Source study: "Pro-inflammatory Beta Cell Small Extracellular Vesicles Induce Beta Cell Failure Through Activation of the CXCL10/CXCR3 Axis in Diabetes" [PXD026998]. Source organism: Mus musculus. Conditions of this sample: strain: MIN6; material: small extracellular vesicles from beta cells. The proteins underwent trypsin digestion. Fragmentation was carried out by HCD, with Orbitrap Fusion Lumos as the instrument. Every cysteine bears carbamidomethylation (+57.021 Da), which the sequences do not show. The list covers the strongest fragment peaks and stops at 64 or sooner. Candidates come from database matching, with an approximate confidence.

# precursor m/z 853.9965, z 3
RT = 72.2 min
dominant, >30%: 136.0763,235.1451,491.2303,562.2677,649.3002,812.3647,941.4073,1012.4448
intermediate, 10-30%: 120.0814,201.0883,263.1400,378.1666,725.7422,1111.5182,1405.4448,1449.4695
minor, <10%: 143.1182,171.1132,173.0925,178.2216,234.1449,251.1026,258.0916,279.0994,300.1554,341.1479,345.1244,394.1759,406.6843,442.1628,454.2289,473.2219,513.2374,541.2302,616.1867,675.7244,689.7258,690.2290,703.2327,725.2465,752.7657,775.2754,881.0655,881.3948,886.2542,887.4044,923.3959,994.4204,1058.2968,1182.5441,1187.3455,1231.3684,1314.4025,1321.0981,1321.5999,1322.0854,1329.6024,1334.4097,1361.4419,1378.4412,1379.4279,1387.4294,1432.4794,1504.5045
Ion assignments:
234.1449 y2
394.1759 y3
491.2303 y4
562.2677 y5
649.3002 y6
812.3647 y7
406.6843 y7^2
941.4073 y8
1012.4448 y9
1111.5182 y10
1182.5441 y11
1329.6024 y12
263.1400 b2
378.1666 b3
541.2302 b4
886.2542 b6
1231.3684 b9
1378.4412 b10
1449.4695 b11
473.2219 y4-H2O
923.3959 y8-H2O
994.4204 y9-H2O
235.1451 a2
513.2374 a4
143.1182 internal AV-CO
171.1132 internal AV
173.0925 internal AE-CO
201.0883 internal AE
251.1026 internal YS
258.0916 internal PC
279.0994 internal YD
300.1554 internal VAE
345.1244 internal PCS
442.1628 internal YDY
120.0814 immonium F
136.0763 immonium Y
Peptide call: VYDYYETDEFAVAEYSAPCSK, carrying an iron(III) ion in place of three protons (+52.911 Da) at an undetermined site
Match confidence: probable
Protein match: Alpha-2-macroglobulin (A2M, Q7SIH1)